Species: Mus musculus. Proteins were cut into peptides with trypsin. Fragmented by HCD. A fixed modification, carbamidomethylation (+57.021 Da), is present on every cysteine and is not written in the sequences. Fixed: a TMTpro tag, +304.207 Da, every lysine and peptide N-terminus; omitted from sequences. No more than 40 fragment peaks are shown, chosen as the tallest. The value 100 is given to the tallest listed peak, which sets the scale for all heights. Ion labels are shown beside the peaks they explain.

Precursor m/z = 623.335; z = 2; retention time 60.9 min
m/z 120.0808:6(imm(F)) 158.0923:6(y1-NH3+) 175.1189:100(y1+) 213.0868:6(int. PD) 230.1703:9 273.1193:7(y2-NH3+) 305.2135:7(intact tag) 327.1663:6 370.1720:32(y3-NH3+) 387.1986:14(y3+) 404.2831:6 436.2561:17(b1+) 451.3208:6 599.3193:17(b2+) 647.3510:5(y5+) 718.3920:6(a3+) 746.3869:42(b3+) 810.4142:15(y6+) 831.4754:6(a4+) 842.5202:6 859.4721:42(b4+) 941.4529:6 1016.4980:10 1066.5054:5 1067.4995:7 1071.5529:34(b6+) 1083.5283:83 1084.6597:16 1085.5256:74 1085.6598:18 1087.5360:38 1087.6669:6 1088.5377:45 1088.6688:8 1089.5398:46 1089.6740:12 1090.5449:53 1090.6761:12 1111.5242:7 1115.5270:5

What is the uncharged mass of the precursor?
1244.655 Da [(m/z − 1.00728) × 2].

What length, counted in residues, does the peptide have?
It has 7 residues.

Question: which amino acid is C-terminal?
Arginine (R).

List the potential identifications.
MYFLPDR
How sure: firm, 98%

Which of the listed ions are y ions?
y1, y3, y5 and y6.

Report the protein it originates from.
Regulating synaptic membrane exocytosis protein 1 (Rims1, Q99NE5), residues 619 to 625.

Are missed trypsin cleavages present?
None were missed.

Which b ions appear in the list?
b1, b2, b3, b4 and b6.